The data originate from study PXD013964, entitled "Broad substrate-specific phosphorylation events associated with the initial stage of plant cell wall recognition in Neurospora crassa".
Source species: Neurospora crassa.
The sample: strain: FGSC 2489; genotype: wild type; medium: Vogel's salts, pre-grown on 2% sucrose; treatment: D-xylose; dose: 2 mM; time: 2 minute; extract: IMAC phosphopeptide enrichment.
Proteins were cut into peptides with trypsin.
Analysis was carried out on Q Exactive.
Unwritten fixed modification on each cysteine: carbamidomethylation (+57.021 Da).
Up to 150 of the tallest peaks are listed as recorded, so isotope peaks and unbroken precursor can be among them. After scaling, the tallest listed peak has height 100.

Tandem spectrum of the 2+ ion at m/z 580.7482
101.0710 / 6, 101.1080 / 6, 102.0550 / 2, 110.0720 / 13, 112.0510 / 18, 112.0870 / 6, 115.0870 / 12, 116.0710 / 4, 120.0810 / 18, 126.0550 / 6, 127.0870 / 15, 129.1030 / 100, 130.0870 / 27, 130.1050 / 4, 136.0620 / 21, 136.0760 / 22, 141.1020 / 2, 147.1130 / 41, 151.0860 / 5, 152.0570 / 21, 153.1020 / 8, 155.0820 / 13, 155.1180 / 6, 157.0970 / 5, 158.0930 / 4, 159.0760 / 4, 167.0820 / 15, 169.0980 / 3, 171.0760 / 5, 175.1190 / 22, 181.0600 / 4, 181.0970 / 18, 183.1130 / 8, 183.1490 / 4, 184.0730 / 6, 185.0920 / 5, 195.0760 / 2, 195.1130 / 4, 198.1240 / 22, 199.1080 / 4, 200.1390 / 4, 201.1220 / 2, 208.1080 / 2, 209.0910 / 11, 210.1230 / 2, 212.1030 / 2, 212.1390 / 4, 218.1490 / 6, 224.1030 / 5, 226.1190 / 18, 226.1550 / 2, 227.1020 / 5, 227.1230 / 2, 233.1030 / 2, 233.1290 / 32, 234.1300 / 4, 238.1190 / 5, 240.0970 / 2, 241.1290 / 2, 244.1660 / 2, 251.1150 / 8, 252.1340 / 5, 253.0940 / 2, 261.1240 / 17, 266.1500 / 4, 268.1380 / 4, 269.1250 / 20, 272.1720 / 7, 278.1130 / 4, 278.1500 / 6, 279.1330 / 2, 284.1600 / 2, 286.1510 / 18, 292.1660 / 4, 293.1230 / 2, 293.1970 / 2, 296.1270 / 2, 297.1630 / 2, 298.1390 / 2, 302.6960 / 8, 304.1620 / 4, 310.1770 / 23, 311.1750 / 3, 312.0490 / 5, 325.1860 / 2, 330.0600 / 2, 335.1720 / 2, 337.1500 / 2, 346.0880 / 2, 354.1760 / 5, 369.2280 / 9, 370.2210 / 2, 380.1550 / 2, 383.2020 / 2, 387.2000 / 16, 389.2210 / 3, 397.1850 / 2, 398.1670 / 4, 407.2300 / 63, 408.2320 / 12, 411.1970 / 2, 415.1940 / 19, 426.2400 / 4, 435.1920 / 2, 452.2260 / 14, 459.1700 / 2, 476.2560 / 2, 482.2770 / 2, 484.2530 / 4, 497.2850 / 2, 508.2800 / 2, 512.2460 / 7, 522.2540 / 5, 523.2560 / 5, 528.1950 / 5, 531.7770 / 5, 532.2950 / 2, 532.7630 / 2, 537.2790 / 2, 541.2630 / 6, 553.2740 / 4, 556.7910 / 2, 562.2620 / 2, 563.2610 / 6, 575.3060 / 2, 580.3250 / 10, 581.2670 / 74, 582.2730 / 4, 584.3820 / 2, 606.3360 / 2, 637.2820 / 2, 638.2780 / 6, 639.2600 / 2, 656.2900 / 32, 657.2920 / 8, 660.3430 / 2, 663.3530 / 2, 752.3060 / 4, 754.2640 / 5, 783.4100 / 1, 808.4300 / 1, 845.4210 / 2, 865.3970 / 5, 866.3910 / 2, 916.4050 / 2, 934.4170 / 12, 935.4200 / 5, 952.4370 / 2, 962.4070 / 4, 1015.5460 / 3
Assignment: KS[+79.9663]LDDDPYK (99%)
Modifications: phosphorylation on S2 | Elemental formula: C47H74N11O21P | Calculated monoisotopic mass: 1159.4798 Da | Precursor error: +1.7 ppm | Backbone bonds with an ion: 7 of 8 | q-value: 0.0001 | From protein: Multidrug resistance protein MDR (NCU07546, Q7RVS1) | Position in protein: 50-58 | Observed mass: 1159.482 Da | Stretches of unproven order: K1-S2
Peak assignments: 101.1080: a1, 129.1030: y1-H2O, 130.0870: y1-NH3, 130.1050: y1-H2O 13C, 136.0760: immonium Y, 147.1130: y1, 198.1240: b2-H3PO4, 292.1660: y2-H2O, 310.1770: y2, 346.0880: int DDD, 389.2210: y3-H2O, 407.2300: y3, 408.2320: y3 13C, 426.2400: b4-H3PO4, 459.1700: int LDDD, 522.2540: y4, 541.2630: b5-H3PO4, 637.2820: y5, 656.2900: b6-H3PO4, 657.2920: b6-H3PO4 13C, 752.3060: y6, 754.2640: b6, 865.3970: y7, 916.4050: b8-H3PO4, 934.4170: y8-H3PO4, 935.4200: y8-H3PO4 13C